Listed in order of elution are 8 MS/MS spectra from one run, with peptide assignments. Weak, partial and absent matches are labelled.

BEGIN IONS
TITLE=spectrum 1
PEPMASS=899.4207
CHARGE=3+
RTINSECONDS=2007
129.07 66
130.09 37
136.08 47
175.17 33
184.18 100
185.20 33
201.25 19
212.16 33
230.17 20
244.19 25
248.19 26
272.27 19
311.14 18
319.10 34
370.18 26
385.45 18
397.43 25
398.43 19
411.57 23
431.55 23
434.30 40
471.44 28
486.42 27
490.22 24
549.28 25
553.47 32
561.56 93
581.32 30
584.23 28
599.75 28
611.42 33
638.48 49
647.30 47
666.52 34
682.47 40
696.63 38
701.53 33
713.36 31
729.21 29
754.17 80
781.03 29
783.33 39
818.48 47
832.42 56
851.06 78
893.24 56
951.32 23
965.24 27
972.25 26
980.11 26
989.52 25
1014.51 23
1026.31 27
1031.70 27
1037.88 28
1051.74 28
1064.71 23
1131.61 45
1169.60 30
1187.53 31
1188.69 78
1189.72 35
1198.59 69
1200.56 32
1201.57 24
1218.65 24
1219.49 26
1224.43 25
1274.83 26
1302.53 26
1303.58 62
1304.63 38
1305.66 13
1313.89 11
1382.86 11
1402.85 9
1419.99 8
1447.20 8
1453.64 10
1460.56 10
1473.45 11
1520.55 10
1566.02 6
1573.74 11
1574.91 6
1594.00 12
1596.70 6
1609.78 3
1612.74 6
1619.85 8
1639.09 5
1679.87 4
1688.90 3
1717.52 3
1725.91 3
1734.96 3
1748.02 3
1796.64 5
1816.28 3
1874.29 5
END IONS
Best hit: SSQEERRDLSSSSGLGLHDSSSNMK as its M+2 isotope - highly likely
Theoretical neutral mass: 2693.2311 Da; Matched intensity: 20%; Bond coverage: 7 of 24; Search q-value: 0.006; Species: Mus musculus; Observed mass: 2695.240 Da (M+2 peak)
Labelled peaks:
y1-18	129.07
b2	175.17
y5-17	549.28
b5	561.56
b11^2	638.48
y15^2 or b14^2	754.17
precursor-18^3	893.24
y19^2	989.52
y11 or b10	1188.69
b24^2	1274.83
y14	1419.99
y16	1594.00
b15	1619.85
y17-18	1688.90

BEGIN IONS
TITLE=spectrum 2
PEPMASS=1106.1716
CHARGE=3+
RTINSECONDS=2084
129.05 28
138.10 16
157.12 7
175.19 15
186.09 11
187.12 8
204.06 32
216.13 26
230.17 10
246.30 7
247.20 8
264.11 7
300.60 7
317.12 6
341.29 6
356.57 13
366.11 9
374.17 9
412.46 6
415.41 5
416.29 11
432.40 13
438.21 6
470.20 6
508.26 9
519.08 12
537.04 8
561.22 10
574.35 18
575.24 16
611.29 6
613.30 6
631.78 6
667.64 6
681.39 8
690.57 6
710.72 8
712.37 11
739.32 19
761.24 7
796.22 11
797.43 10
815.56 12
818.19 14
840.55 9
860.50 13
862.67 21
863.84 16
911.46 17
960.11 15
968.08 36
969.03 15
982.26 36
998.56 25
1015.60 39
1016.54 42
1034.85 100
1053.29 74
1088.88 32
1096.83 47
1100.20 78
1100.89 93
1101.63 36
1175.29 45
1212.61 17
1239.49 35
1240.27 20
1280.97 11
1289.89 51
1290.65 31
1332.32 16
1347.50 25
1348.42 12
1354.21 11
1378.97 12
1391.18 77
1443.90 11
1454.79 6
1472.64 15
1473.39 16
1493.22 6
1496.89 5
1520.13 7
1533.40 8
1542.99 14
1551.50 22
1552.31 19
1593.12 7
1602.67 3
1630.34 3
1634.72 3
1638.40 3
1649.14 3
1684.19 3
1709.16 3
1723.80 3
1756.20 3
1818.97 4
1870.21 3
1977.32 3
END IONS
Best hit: SQGTYSDTKEN[Deamidated]GINGELTSADRETAEEVSAR - highly likely
Theoretical neutral mass: 3315.4975 Da; Matched intensity: 48%; Bond coverage: 20 of 30; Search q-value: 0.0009; Species: Mus musculus; Observed mass: 3315.493 Da
Labelled peaks:
y1-18	157.12
y1	175.19
b2	216.13
y2	246.30
b4	374.17
y4	432.40
b5	537.04
y5	561.22
y10^2	574.35
y11^2	631.78
y12^2	667.64
y6	690.57
b7	739.32
y15^2	818.19
b8	840.55
y24^3	860.50
y8	862.67
y18^2	968.08
y27^3	982.26
y28^3 or y19-18^2	1015.60
y29^3	1034.85
y20^2	1053.29
precursor-18^3	1100.20
y21-18^2	1101.63
y22^2	1175.29
b11	1212.61
y23^2	1239.49
y24^2	1289.89
y25^2	1347.50
b26^2	1378.97
y27^2	1472.64
b14	1496.89
y29^2	1551.50
y15	1634.72

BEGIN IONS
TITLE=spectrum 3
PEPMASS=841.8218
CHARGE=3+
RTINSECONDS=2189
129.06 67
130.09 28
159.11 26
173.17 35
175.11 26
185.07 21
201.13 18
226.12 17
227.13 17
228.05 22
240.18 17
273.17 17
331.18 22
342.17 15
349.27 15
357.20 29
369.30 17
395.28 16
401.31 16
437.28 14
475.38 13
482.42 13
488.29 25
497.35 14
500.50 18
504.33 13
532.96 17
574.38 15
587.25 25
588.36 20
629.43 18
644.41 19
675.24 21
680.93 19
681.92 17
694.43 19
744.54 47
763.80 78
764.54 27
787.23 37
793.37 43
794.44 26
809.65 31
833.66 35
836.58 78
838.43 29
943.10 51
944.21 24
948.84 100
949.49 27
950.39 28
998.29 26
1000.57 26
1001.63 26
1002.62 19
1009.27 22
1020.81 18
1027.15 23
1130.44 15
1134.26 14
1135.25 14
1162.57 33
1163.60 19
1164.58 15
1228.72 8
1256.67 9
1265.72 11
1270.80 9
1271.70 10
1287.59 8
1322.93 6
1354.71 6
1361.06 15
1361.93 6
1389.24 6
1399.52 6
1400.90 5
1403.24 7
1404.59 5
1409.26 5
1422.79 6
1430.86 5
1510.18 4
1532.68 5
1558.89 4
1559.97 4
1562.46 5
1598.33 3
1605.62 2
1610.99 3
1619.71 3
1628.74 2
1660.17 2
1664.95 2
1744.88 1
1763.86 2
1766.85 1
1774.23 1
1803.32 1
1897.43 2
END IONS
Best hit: SPIPIRVEAAQPAVEKPEIKPPR as its M+1 isotope - highly likely
Theoretical neutral mass: 2521.4380 Da; Matched intensity: 22%; Bond coverage: 11 of 22; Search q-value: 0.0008; Species: Mus musculus; Observed mass: 2522.444 Da (M+1 peak)
Labelled peaks:
y1	175.11
b2	185.07
y3	369.30
b4	395.28
b9^2	482.42
y4	497.35
y12^2	680.93
y13^2	744.54
b7	763.80
y7	836.58
b11	1162.57
b11 13C	1163.60
y12	1361.06
y12 13C	1361.93
b15	1558.89

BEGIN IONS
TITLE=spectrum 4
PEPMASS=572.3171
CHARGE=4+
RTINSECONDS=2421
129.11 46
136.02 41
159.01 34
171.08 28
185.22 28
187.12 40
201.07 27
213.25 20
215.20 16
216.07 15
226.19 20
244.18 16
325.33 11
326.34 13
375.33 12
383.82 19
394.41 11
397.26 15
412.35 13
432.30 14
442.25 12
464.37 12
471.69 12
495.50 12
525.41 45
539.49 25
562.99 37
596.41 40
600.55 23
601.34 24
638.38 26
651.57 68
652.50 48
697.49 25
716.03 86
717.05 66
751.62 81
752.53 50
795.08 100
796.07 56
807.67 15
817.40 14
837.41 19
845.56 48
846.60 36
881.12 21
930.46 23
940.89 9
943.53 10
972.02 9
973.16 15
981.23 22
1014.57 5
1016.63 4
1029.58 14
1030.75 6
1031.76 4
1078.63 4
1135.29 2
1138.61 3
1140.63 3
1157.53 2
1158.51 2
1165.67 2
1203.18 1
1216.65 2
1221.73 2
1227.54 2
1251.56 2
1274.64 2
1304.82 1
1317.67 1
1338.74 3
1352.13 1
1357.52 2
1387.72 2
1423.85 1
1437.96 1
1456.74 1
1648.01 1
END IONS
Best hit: KPVSLATSAETLRQELEREK as its M+1 isotope - almost certain
Theoretical neutral mass: 2284.2387 Da; Matched intensity: 42%; Bond coverage: 10 of 19; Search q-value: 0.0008; Species: Mus musculus; Observed mass: 2285.239 Da (M+1 peak)
Labelled peaks:
y1-18	129.11
b2	226.19
b3	325.33
b4-18	394.41
b4	412.35
y3	432.30
b5	525.41
b6	596.41
y10^2	651.57
b7	697.49
y11^2	716.03
y12^2	751.62
y13^2	795.08
b9-18 or y14-17^2	837.41
y14^2	845.56
y15^2	881.12
y17-18^2	972.02
y17^2	981.23

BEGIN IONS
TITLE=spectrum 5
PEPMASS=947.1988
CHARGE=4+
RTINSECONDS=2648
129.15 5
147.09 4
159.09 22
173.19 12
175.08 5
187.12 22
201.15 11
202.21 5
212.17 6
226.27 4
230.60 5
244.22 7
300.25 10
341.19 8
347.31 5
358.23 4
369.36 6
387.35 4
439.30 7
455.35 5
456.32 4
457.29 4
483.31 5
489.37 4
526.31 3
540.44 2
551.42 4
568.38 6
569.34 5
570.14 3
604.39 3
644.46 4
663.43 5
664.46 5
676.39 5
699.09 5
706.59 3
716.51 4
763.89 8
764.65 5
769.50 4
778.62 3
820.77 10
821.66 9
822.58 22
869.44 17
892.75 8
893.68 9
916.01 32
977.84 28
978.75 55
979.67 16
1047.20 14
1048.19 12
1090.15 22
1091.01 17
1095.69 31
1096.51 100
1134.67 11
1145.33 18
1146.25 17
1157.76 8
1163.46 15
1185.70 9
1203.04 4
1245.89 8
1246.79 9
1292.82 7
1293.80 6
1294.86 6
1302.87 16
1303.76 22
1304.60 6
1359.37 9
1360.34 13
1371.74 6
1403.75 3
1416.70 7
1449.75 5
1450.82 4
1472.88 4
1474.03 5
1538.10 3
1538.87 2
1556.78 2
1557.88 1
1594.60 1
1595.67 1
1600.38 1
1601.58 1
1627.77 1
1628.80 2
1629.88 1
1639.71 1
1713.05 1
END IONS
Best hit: SVISNPNENLINSNPVHNSDSANTEQAYLSDRER as its M+1 isotope - less likely; alternatively SVISNPNENLINSN[Deamidated]PVHNSDSANTEQAYLSDRER - less likely; alternatively SVISNPNENLINSNPVHN[Deamidated]SDSANTEQAYLSDRER - less likely; alternatively SVISNPNENLINSNPVHNSDSAN[Deamidated]TEQAYLSDRER - less likely
Observed mass: 3784.766 Da (M+1 peak)
Labelled peaks (top candidate):
a2	159.09
y1	175.08
b2	187.12
y3^2	230.60
b3	300.25
b4-18	369.36
b4	387.35
b5-18	483.31
y5-18	644.46
y20^3	763.89
y14^2	820.77
y17^2	978.75
y18^2	1047.20
y29^3	1095.69
y19^2	1096.51
y20^2	1145.33
b11-18	1163.46
y22^2	1245.89
y23^2	1302.87
y24^2	1359.37
y26^2	1472.88
y14	1639.71

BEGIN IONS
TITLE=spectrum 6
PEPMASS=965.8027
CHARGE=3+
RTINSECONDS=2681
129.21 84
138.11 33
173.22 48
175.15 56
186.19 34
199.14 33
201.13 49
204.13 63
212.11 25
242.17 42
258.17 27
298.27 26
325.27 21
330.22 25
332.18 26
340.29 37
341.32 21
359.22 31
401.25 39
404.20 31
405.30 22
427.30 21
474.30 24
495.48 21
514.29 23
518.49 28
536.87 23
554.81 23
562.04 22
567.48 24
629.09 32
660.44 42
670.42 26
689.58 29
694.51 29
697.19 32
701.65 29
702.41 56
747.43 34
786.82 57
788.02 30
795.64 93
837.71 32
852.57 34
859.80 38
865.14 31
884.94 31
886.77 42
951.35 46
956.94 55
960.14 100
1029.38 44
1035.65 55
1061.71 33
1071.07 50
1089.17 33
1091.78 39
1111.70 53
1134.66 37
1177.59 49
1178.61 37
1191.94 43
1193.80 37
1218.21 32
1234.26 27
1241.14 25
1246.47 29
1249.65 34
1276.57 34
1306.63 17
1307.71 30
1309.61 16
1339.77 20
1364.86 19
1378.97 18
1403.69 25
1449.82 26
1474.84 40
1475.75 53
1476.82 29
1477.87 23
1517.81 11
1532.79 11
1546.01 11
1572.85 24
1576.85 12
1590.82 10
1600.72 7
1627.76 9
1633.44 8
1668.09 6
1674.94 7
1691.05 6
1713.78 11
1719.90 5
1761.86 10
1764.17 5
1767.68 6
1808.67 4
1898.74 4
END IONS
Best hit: IM[Oxidation]EFHHSHVGQTPAESDFQLLEVAR as its M+1 isotope - highly likely
Theoretical neutral mass: 2893.3817 Da; Matched intensity: 19%; Bond coverage: 11 of 24; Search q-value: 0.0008; Species: Mus musculus; Observed mass: 2894.386 Da (M+1 peak)
Labelled peaks:
y3^2	173.22
y1	175.15
y4	474.30
b8^2	518.49
b11^2	660.44
y12^2	689.58
y15^2	852.57
b15^2	859.80
b8	1035.65
b9	1134.66
y10	1177.59
y10 13C	1178.61
y11	1306.63
b12-17	1403.69
y13	1474.84
b13	1517.81

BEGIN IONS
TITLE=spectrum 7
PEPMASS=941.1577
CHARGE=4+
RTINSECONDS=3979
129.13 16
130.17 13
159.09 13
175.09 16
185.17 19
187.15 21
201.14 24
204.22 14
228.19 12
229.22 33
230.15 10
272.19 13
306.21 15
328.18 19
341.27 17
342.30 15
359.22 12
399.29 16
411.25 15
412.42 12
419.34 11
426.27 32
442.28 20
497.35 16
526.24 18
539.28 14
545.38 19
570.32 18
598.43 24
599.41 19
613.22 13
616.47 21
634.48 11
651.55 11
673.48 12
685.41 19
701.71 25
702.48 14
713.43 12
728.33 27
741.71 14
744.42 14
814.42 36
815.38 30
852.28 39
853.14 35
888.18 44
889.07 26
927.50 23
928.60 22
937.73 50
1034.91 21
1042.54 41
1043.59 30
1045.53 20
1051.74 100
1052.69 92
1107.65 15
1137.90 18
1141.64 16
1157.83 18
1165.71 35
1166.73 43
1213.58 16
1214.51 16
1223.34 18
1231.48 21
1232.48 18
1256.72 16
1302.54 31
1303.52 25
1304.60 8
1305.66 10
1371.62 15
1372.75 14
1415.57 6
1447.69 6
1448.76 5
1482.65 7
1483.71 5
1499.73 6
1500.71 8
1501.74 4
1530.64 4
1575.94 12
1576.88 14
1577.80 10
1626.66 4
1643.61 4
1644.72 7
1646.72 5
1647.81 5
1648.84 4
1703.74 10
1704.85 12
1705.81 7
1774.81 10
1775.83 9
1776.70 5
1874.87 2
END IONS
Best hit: GPQQDSDSDDGEALGGNPM[Oxidation]VAGFQDDVDIEDQTHGK as its M+1 isotope - more likely than not; alternatively GPQQDSDSDDGEALGGN[Deamidated]PM[Oxidation]VAGFQDDVDIEDQTHGK - less likely
A deamidated peptide is hard to tell from a heavier isotope of the unmodified one.
Species: Mus musculus; Observed mass: 3760.602 Da (M+1 peak)
Labelled peaks (top candidate):
y1-18	129.13
y2-17	187.15
y2	204.22
y3	341.27
b4	411.25
y4	442.28
b5	526.24
y5	570.32
b6	613.22
y6	685.41
b7	728.33
y7	814.42
y15^2	852.28
y16^2	888.18
y8	927.50
y17^2	937.73
y9	1042.54
y9 13C	1043.59
b10	1045.53
y20-18^2	1107.65
y10	1141.64
b12-17	1214.51
b12	1231.48
b12 13C	1232.48
y11	1256.72
b13	1302.54
b13 13C	1303.52
y12	1371.62
y12 13C	1372.75
b14	1415.57
y13-17	1482.65
y13-17 13C	1483.71
y13	1499.73
b17-17	1626.66
b17	1643.61
y14	1646.72
y14 13C	1647.81
y15	1703.74
y15 13C	1704.85
y16	1774.81
y16 13C	1775.83

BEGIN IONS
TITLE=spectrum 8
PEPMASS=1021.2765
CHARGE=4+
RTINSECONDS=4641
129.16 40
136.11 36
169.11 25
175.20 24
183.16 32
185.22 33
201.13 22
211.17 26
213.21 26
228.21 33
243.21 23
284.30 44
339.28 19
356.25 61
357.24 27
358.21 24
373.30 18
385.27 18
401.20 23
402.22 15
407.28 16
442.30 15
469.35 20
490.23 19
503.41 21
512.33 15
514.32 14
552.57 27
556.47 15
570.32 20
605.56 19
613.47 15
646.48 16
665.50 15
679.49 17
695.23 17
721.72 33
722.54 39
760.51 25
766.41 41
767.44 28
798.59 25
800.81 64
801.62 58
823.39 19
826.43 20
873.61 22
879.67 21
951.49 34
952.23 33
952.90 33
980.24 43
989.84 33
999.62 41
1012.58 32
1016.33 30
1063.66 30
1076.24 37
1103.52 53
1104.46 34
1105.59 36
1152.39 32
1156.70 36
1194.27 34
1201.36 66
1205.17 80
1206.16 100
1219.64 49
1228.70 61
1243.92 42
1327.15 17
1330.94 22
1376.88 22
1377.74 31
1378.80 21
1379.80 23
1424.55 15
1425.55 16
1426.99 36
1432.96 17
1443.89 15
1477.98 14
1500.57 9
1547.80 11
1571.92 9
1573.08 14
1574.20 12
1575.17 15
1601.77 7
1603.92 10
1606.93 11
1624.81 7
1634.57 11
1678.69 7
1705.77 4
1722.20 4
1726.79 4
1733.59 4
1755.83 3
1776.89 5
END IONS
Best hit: LNQIFEITIRPPPSPSGTISAAYGQPQNHSIPVYEMK as its M+1 isotope - more likely than not; alternatively LNQIFEITIRPPPSPSGTISAAYGQPQN[Deamidated]HSIPVYEMK - less likely
A deamidated peptide is hard to tell from a heavier isotope of the unmodified one.
Species: Mus musculus; Observed mass: 4081.077 Da (M+1 peak)
Labelled peaks (top candidate):
y1-18	129.16
imm(Y)	136.11
b2-17	211.17
b2	228.21
b3	356.25
y3	407.28
b4	469.35
y9^2	552.57
y4	570.32
b13^2	760.51
y6	766.41
y7	879.67
y27^3	952.23
y9	1103.52
y9 13C	1104.46
y33^3	1205.17
b10	1228.70
y27^2	1426.99
b27^2	1432.96
b30^2	1601.77
b14	1606.93
y32^2	1733.59

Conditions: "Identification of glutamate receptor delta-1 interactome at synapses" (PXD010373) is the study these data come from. The specimen is from Mus musculus. The sample: strain: Swiss; material: brain synaptic membrane fraction; time: postnatal day 15; extract: immunoprecipitation, on-bead tryptic digest. The digest was prepared with trypsin. MS instrument: Orbitrap Fusion Lumos | fragmentation: HCD. Low-resolution MS/MS; allow 0.5 m/z on fragment masses.